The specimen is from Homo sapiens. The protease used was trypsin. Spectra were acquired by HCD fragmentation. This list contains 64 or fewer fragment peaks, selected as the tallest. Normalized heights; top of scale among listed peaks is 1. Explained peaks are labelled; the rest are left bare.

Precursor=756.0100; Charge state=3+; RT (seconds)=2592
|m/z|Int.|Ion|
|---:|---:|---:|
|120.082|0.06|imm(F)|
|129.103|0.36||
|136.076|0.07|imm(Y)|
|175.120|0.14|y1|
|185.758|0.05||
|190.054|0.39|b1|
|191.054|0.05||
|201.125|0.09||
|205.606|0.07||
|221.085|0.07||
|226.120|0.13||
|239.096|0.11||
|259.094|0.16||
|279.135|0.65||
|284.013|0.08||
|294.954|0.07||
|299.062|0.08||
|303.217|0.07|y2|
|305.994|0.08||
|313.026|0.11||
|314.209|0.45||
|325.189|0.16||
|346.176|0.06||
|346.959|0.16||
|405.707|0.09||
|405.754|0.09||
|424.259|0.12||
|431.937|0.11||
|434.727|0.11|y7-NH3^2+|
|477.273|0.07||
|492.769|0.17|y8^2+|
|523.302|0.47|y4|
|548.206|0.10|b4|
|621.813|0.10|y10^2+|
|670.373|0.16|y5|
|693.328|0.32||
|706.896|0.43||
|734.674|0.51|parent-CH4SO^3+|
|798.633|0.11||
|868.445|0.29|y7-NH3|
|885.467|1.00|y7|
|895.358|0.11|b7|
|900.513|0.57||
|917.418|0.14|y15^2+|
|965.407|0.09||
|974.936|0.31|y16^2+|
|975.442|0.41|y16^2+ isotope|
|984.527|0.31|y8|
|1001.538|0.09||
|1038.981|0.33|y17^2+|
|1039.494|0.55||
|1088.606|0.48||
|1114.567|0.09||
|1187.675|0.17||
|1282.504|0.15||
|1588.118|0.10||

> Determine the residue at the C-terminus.
R, that is, arginine.

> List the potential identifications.
1. (+42.01)-M(+15.99)KDDFAEEEEVQSFGYKR | 99%

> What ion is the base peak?
mz=885.467; ion=y7; description=the last 7 residues (QSFGYKR), charge 1+

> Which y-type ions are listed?
y1, y2, y4, y5, y7, y8, y10, y15, y16 and y17.

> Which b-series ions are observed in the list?
b1, b4 and b7.

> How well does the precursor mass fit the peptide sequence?
m/z calculated: 756.0038. Resulting error: +8.2 ppm.